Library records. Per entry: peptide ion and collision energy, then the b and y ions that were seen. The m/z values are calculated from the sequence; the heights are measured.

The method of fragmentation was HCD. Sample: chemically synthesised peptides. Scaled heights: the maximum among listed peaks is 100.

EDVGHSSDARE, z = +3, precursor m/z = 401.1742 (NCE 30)
148.060 2 y1
245.077 2 b2
304.162 4 y2
375.199 68 y3
401.178 40 y7++
429.689 95 y8++
479.223 24 y9++
490.226 18 y4
527.731 4 b10++
536.736 12 y10++
577.258 28 y5
664.290 100 y6
801.349 3 y7
858.370 7 y8

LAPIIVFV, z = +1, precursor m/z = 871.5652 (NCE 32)
185.128 10 b2
265.155 32 y2
282.181 92 b3
395.265 100 b4
508.349 69 b5
607.418 35 b6
687.444 16 y6
754.486 6 b7

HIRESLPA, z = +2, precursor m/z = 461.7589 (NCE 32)
187.108 100 y2
251.150 5 b2
268.651 1 b4++
300.192 1 y3
312.167 15 b5++
368.709 15 b6++
407.251 2 b3
417.235 5 b7++
536.294 2 b4
623.326 20 b5
672.367 10 y6
736.410 65 b6
785.452 14 y7

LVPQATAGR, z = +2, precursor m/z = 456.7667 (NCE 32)
213.160 7 b2
232.140 2 y2
302.164 2 y6++
303.178 2 y3
350.690 100 y7++
404.225 9 y4
475.262 46 y5
603.321 24 y6
700.374 49 y7

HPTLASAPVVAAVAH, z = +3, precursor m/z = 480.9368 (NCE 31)
156.077 100 y1
227.114 46 y2
235.119 33 b2
284.166 5 y6++
304.164 1 b6++
326.182 17 y3
336.167 2 b3
339.682 8 b7++
382.227 44 y8++
388.208 16 b8++
397.219 31 y4
437.743 3 b9++
449.251 6 b4
468.257 57 y5
487.277 3 b10++
520.288 9 b5
522.795 1 b11++
567.325 67 y6
607.320 17 b6
666.393 15 y7
678.357 79 b7
763.446 13 y8
775.410 1 b8
874.478 23 b9

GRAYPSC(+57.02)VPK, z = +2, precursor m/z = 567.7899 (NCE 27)
147.113 6 y1
214.130 2 b2
244.166 100 y2
343.234 4 y3
396.677 4 b7++
446.211 4 b8++
448.230 3 b4
494.737 2 b9++
632.315 3 b6
687.349 5 y6
792.346 15 b7
891.414 65 b8
921.450 3 y8

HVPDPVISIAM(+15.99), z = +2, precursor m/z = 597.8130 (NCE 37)
166.053 97 y1
237.090 100 y2
237.135 49 b2
273.637 8 b5++
323.171 11 b6++
350.174 6 y3
379.713 4 b7++
423.229 4 b8++
437.206 4 y4
449.214 21 b4
546.267 25 b5
645.336 43 b6
758.420 10 b7
845.452 16 b8
958.536 3 b9
1029.573 3 b10

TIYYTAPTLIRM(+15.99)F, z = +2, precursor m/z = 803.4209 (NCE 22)
166.086 2 y1
215.139 22 b2
313.122 3 y2
378.202 26 b3
447.249 3 y7++
469.223 13 y3
541.266 9 b4
582.307 5 y4
614.823 3 y10++
642.313 6 b5
696.355 31 y11++
713.350 14 b6
720.881 6 b12++
752.897 2 y12++
796.439 3 y6
893.491 100 y7
964.528 29 y8
1065.576 36 y9
1137.619 2 b10
1228.639 17 y10
1391.703 14 y11